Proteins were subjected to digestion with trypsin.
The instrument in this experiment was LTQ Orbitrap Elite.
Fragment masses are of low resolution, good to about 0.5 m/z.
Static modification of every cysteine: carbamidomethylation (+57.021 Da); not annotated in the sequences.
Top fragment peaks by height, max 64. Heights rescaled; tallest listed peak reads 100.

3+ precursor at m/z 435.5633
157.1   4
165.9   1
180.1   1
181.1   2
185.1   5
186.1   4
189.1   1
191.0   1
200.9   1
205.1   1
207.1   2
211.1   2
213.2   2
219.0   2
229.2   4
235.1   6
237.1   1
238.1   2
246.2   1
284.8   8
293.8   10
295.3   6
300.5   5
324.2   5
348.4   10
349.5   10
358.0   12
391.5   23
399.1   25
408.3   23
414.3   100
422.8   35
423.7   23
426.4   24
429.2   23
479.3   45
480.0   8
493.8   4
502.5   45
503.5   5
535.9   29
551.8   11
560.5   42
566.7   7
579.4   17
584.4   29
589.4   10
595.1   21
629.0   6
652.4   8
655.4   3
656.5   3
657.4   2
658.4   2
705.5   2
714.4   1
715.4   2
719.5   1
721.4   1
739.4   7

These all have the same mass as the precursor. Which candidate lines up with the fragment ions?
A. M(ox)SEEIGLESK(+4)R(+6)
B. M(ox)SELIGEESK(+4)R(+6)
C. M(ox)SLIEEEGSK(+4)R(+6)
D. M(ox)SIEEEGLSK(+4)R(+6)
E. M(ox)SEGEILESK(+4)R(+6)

C - M(ox)SLIEEEGSK(+4)R(+6).

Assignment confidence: secure, 99%
Marked peaks: 479.3 = y8(2+), 422.8 = y7(2+), 535.9 = y9(2+), 579.4 = y10(2+), 358.0 = y6(2+) or y9(3+), 348.4 = b3, 293.8 = y5(2+), 284.8 = y5-H2O(2+), 235.1 = b2, 295.3 = y2-H2O, 229.2 = y4(2+), 157.1 = y2(2+), 181.1 = y1, 207.1 = a2